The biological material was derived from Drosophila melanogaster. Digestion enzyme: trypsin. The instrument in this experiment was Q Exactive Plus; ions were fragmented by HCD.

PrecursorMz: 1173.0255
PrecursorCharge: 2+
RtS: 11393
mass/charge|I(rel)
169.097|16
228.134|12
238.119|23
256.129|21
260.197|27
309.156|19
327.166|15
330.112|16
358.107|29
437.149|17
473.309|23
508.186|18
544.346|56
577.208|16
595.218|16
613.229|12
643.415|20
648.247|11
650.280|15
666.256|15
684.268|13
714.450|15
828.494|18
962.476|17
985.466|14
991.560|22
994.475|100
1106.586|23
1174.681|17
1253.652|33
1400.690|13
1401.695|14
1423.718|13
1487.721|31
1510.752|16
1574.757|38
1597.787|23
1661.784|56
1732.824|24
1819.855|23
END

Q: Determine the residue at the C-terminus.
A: Lysine (K)

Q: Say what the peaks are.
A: 994.475 [y19++], 544.346 [y5+], 1661.784 [y15+], 1574.757 [y14+], 1253.652 [y11+], 1487.721 [y13+], 358.107 [b2+], 260.197 [y2+], 1732.824 [y16+], 1106.586 [y10+], 473.309 [y4+], 238.119 [internal PAS-H2O], 1597.787 [y15-CH4SO+], 1819.855 [y17+], 991.560 [y9+], 256.129 [internal PAS], 643.415 [y6+], 508.186 [b4-H2O+], 828.494 [y8+], 962.476 [y19-CH4SO++], 437.149 [b3-H2O+], 330.112 [a2+], 169.097 [internal PA], 595.218 [b5-H2O+], 1510.752 [y14-CH4SO+], 666.256 [b6-H2O+], 327.166 [internal PASA], 714.450 [y7+], 985.466 [y19-H2O++], 1401.695 [y12+ isotope], 1423.718 [y13-CH4SO+], 1400.690 [y12+], 684.268 [b6+], 613.229 [b5+]

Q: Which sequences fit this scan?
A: EC[Nethylmaleimide]PASASSSM[Oxidation]FDYNAVANVLK, probability 99%